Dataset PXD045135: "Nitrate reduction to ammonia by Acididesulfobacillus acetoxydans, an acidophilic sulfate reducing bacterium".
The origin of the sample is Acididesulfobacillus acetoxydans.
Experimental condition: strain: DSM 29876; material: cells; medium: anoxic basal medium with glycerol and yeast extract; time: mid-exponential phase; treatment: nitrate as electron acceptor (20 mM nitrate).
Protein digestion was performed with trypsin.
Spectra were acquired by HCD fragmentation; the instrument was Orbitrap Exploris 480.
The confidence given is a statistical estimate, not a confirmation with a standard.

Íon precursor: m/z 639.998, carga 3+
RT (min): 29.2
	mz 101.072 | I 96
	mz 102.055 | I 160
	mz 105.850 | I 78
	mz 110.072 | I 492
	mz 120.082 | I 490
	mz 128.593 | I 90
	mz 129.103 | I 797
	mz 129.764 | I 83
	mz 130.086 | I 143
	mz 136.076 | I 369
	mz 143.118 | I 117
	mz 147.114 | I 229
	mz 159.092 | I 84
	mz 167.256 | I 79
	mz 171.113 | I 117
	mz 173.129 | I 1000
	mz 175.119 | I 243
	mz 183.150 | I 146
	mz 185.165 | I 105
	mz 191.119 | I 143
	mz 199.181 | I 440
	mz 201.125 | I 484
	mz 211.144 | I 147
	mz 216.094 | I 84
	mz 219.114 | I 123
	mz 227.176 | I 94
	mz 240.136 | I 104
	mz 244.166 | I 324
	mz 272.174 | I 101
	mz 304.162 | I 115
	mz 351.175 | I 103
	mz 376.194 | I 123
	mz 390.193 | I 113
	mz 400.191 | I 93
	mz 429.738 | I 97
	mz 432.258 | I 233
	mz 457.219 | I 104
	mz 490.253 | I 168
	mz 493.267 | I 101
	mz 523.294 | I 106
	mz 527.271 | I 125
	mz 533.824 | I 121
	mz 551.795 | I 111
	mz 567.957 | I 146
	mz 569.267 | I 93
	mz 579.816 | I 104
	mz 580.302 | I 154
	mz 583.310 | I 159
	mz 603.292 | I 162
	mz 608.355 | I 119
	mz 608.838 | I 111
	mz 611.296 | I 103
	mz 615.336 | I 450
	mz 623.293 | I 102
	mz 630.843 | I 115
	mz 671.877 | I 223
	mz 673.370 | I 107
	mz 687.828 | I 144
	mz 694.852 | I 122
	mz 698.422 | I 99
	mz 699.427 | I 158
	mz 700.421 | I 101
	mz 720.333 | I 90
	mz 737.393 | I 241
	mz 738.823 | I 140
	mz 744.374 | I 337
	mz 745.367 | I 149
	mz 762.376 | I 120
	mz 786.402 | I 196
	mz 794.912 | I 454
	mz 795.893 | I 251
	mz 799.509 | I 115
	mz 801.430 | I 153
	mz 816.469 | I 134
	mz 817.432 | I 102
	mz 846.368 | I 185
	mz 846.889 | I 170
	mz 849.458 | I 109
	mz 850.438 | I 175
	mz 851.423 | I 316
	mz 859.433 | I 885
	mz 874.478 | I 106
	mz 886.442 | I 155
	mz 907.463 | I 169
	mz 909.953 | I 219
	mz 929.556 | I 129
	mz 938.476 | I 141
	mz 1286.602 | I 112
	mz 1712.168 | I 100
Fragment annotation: y1 147.11, y3 432.26, y10 2+ 579.82, y11 2+ 615.34, y12 2+ 671.88, y13 2+ 737.39, y14 2+ 794.91, y15 2+ 859.43, b2 201.13, b16 2+ 886.44, y1-H2O 129.10, y1-NH3 130.09, y14-NH3 2+ 786.40, y16-NH3 2+ 907.46, a2 173.13, imm. E 102.06
Possible identities:
1. SLEDMLAGARVEVDERK	very strong
Modified residues: none
Calculated monoisotopic mass: 1916.9626 Da
Intensity explained: 35%
Backbone bonds with an ion: 8 of 16
Protein match: Cysteine--tRNA ligase (cysS, A0A8S0WEF5)
Protein positions: 134-150
Species: Acididesulfobacillus acetoxydans
Precursor neutral mass: 1916.972 Da
Residues whose order the peaks leave open: S1-L2, G8-D14, E15-R16